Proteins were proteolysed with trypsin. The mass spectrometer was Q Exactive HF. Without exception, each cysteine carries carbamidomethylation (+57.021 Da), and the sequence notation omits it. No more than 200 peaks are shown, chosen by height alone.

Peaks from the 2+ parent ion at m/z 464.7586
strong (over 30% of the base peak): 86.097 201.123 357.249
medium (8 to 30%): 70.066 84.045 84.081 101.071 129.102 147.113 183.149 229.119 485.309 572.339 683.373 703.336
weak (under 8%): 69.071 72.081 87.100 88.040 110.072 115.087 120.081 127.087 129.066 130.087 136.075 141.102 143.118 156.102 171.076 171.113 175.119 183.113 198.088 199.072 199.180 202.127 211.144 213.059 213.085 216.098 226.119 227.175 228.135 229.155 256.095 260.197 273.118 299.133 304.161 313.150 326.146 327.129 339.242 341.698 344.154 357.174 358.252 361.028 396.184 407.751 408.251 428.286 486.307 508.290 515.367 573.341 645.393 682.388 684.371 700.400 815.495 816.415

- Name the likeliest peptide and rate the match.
  DIQSGAPLK, near certain, 99%

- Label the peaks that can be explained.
  imm P at 70.07; imm Q-NH3 at 84.05; imm K-NH3 at 84.08; imm L/I at 86.10; imm L/I iso1 at 87.10; a1 at 88.04; imm Q at 101.07; GA internal at 129.07; y1-H2O at 129.10; y1-NH3 at 130.09; y1 at 147.11; PL-CO internal at 183.15; QS-H2O internal at 198.09; a2 at 201.12; a2 iso1 at 202.13; PL internal at 211.14; QS internal at 216.10; GAP internal at 226.12; b2 at 229.12; y2 at 260.20; QSG internal at 273.12; SGAP internal at 313.15; y7-H2O^2 at 341.70; QSGA internal at 344.15; b3 at 357.17; y3 at 357.25; y3 iso1 at 358.25; y4 at 428.29; y5 at 485.31; y6 at 572.34; y6 iso1 at 573.34; y7-H2O at 682.39; y7-NH3 at 683.37; y7-NH3 iso1 at 684.37; y7 at 700.40

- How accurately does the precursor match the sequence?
  Since the calculated m/z is 464.7585, the error works out to +0.1 ppm.

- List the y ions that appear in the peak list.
  y1, y2, y3, y4, y5, y6 and y7.

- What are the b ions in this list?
  b2 and b3.